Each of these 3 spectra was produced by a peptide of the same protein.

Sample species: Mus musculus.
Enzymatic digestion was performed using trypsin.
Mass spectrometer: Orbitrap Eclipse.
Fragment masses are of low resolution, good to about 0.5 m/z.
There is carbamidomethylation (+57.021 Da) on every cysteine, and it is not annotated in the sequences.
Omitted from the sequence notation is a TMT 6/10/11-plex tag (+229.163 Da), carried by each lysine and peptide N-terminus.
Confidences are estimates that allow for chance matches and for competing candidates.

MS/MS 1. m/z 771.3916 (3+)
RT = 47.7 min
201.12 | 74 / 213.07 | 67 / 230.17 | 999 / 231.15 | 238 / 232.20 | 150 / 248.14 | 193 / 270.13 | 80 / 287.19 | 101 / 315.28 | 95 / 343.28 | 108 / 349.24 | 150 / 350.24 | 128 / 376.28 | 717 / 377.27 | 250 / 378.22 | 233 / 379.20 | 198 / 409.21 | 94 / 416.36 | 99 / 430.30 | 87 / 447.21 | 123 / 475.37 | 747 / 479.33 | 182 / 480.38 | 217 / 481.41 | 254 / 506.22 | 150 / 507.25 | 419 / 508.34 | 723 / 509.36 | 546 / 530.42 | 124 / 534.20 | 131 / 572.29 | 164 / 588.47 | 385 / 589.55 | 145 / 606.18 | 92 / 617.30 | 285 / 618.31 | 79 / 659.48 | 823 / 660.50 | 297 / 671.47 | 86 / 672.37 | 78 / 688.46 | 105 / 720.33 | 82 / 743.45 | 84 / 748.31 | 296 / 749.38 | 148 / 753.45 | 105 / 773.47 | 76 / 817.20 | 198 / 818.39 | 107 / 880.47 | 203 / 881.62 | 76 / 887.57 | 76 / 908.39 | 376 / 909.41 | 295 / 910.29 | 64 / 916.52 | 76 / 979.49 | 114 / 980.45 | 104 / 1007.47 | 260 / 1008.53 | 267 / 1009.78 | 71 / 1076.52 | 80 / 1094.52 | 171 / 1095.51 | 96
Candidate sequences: {"WNSMCVSCGNDIALVK": 0.99}
Matched peaks: y1 (376.28) | y2 (475.37) | y3 (588.47) | y4 (659.48) | y6 (887.57) | b1 (416.36) | b3 (617.30) | b4 (748.31) | b5 (908.39) | b6 (1007.47) | b7 (1094.52) | b7-H2O (1076.52) | a4 (720.33) | a6 (979.49) | y1 iso1 (377.27) | y3 iso1 (589.55) | b3 iso1 (618.31) | y4 iso1 (660.50) | b4 iso1 (749.38) | b7 iso1 (1095.51)

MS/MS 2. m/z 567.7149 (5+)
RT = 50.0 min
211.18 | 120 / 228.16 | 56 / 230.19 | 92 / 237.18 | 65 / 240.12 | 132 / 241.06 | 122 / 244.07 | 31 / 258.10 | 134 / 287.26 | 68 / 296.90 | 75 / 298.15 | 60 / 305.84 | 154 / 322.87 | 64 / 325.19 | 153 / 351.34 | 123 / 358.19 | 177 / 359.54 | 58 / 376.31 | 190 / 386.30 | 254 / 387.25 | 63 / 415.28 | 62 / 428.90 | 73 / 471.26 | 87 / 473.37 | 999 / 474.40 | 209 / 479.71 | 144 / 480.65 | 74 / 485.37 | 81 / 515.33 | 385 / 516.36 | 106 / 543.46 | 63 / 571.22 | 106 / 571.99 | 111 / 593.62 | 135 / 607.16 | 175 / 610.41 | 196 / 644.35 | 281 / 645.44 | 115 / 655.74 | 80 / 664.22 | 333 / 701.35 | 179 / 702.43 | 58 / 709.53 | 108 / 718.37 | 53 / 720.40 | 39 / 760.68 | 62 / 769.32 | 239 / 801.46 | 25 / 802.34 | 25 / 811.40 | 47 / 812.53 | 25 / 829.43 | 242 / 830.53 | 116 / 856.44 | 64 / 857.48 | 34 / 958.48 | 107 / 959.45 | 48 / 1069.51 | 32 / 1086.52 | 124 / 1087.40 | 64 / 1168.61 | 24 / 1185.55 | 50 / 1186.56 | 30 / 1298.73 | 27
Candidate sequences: {"GVEEGQEQVIPINAGDLFVHPK": 0.99}
Matched peaks: y1 (376.31) | y2 (473.37) | y2++ (237.18) | y3 (610.41) | y3++ (305.84) | y4 (709.53) | y5 (856.44) | y5++ (428.90) | y6++ (485.37) | y9++ (607.16) | y10++ (664.22) | y11++ (720.40) | y12++ (769.32) | b1 (287.26) | b2 (386.30) | b3 (515.33) | b4 (644.35) | b5 (701.35) | b5++ (351.34) | b6 (829.43) | b7 (958.48) | b7++ (479.71) | b8 (1086.52) | b9 (1185.55) | b10 (1298.73) | b6-H2O (811.40) | b8-NH3 (1069.51) | b9-NH3 (1168.61) | a6 (801.46) | a2 or y1-H2O (358.19) | b2 iso1 (387.25) | y2 iso1 (474.40) | b3 iso1 (516.36) | b4 iso1 (645.44) | b5 iso1 (702.43) | b6-H2O iso1 (812.53) | b6 iso1 (830.53) | y5 iso1 (857.48) | b7 iso1 (959.45) | b8 iso1 (1087.40) | b9 iso1 (1186.56)

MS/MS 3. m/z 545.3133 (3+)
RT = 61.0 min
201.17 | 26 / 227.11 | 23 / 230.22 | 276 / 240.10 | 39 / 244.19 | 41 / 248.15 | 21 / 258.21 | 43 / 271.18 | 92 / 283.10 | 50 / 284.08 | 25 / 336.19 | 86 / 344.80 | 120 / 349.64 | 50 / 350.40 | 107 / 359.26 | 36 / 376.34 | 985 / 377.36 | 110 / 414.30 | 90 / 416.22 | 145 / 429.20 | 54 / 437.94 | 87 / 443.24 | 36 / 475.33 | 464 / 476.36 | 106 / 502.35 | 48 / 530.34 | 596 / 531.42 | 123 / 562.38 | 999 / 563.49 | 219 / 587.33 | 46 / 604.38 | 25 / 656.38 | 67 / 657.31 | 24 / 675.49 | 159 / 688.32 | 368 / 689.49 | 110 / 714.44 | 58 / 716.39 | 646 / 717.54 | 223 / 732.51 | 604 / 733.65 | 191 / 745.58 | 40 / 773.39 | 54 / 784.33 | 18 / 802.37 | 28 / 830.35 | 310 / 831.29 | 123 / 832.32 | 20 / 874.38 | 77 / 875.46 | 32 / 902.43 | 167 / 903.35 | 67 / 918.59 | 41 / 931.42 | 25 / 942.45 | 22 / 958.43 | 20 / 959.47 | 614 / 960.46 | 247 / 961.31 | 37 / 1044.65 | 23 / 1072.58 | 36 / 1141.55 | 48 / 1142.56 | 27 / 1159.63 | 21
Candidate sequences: {"WNWWGLSVK": 0.99}
Matched peaks: y1 (376.34) | y2 (475.33) | y3 (562.38) | y4 (675.49) | y5 (732.51) | y6 (918.59) | b1 (416.22) | b2 (530.34) | b3 (716.39) | b4 (902.43) | b5 (959.47) | b6 (1072.58) | b7 (1159.63) | y1-NH3 (359.26) | y5-H2O (714.44) | b5-NH3 (942.45) | b7-H2O (1141.55) | a2 (502.35) | a3 (688.32) | y1 iso1 (377.36) | y2 iso1 (476.36) | b2 iso1 (531.42) | y3 iso1 (563.49) | b3 iso1 (717.54) | y5 iso1 (733.65) | b4 iso1 (903.35) | b5 iso1 (960.46)

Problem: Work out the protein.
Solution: Chymotrypsin-like elastase family member 3B (Cela3b, Q9CQ52).

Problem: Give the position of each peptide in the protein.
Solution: GVEEGQEQVIPINAGDLFVHPK (90-111), WNSMCVSCGNDIALVK (112-127), WNWWGLSVK (190-198).

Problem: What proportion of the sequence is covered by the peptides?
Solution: A total of 47 of 269 residues (17%).